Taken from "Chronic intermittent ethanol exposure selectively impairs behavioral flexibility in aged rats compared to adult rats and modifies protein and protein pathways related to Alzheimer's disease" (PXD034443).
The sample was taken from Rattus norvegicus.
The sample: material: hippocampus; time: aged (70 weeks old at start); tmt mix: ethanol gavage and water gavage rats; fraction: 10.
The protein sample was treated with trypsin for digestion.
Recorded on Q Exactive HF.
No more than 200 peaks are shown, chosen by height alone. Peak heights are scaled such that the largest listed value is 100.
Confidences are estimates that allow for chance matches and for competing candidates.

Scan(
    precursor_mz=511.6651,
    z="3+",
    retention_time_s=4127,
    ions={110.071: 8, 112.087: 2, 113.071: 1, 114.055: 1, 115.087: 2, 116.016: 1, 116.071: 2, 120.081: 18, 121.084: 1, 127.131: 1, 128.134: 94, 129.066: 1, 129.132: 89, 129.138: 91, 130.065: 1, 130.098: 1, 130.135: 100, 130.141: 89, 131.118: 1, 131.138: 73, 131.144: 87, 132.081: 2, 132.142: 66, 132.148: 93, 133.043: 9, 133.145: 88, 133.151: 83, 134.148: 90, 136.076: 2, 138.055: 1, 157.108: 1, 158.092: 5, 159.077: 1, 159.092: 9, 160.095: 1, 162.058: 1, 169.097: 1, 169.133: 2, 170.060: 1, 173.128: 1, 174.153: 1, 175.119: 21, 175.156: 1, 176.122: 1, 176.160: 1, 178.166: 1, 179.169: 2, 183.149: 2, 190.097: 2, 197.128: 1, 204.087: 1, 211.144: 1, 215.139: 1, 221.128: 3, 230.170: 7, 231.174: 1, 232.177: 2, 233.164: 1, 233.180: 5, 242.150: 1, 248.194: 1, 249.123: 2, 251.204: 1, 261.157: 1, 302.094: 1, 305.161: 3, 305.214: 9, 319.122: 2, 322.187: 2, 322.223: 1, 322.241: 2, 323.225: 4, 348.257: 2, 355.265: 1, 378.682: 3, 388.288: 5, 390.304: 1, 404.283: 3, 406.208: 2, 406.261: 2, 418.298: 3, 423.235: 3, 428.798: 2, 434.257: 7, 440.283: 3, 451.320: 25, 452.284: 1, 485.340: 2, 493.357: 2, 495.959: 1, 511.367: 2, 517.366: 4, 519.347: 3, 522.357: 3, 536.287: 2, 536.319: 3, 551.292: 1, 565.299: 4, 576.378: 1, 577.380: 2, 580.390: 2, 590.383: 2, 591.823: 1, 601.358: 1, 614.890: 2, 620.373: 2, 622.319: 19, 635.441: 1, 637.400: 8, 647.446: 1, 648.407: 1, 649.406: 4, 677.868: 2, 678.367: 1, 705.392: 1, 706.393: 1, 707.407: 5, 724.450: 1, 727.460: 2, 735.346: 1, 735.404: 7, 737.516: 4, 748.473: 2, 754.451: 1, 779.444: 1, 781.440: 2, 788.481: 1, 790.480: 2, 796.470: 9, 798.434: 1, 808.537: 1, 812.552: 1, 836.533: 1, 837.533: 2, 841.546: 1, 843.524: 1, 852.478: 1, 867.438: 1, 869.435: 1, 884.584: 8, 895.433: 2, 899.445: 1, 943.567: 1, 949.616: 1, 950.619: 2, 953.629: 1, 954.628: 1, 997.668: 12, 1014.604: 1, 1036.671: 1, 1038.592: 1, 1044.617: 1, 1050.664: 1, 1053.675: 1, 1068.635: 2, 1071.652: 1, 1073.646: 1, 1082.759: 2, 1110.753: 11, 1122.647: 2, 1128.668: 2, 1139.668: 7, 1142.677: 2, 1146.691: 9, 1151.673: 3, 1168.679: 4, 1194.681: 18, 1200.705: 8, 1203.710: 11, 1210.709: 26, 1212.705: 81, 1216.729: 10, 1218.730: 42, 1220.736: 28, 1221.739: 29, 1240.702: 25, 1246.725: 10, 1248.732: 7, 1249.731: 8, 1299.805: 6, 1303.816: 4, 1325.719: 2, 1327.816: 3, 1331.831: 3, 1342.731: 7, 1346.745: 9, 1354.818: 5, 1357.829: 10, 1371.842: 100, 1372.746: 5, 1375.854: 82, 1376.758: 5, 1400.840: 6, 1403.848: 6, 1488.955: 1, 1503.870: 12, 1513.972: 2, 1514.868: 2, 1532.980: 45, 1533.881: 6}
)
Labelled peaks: 130.135 [tag reporter] | 128.134 [tag reporter] | 132.148 [tag reporter] | 129.138 [tag reporter] | 134.148 [tag reporter] | 129.132 [tag reporter] | 130.141 [tag reporter] | 133.145 [tag reporter] | 131.144 [tag reporter] | 133.151 [tag reporter] | 131.138 [tag reporter] | 132.142 [tag reporter] | 1532.980 [parent] | 175.119 [y1] | 120.081 [immonium F] | 997.668 [b3] | 1110.753 [b4] | 796.470 [y6] | 305.214 [whole tag] | 884.584 [b2] | 158.092 [y1-NH3] | 737.516 [b1] | 649.406 [y5] | 305.161 [y2-NH3] | 536.319 [y4] | 423.235 [y3] | 322.187 [y2] | 406.208 [y3-NH3] | 112.087 [immonium R-NH3] | 1082.759 [a4] | 121.084 [immonium F iso1] | 127.131 [tag reporter] | 176.122 [y1 iso1] | 779.444 [y6-NH3] | 157.108 [y1-H2O]
Assignment: [+304.2071]-K[+304.2071]FLLTFR
Estimated probability: 0.90
Also possible: n/a
Mods: a TMTpro tag on the N-terminus and a TMTpro tag on K1
Formula: C62[13C]14H123N13[15N]4O15
Share of listed intensity explained: 58%
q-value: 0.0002
Source protein: Adenylate cyclase type 5 (Adcy5, Q04400)
Species: Rattus norvegicus
Neutral mass: 1531.973 Da